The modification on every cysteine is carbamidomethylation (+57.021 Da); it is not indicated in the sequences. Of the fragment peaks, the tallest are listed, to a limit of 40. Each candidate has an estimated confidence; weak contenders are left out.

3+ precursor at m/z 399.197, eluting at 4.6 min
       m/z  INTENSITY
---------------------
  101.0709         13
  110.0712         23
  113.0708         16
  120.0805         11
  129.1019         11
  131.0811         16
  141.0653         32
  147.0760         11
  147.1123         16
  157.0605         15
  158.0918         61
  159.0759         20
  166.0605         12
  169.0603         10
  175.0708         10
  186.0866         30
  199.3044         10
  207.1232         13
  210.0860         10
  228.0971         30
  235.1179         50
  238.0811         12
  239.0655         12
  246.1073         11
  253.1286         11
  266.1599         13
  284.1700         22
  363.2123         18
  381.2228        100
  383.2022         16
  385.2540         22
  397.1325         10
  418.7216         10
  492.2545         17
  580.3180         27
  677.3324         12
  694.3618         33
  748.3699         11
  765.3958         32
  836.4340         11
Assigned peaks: 147.11: y1+ +K, 284.17: y2+ +H, 381.22: y3+ +P, 580.32: y5+ +AQ, 694.36: y6+ +N, 765.40: y7+ +A, 383.20: y7++, 836.43: y8+ +A, 418.72: y8++, 186.09: b2+ +NA, 129.10: y1-H2O+, 266.16: y2-H2O+, 363.21: y3-H2O+, 492.25: y4-NH3+, 677.33: y6-NH3+, 748.37: y7-NH3+, 169.06: b2-NH3+, 158.09: a2+, 131.08: internal AS-CO, 141.07: internal AS-H2O, 147.08: internal SS-CO, 157.06: internal SS-H2O, 159.08: internal AS, 175.07: internal SS, 207.12: internal PH-CO, 228.10: internal ASS-H2O, 235.12: internal PH, 246.11: internal ASS, 101.07: Imm-Q, 110.07: Imm-H
Ranking: {"NASSAANAQPHK": 0.99}
Modifications: none
Calculated mass: 1194.5741 Da
Explained intensity: 85%
Protein match: Rho GTPase-activating protein 21 (ARHGAP21, Q5T5U3)
Protein positions: 1932-1943
Order not shown by the fragments: N1-A2, A8-Q9

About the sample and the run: Sampled organism(s): Homo sapiens. Sample conditions: strain: HEK293; material: cells; extract: total proteome; method: SILAC labelling; fraction: 09. Protease: trypsin. Fragmentation = HCD.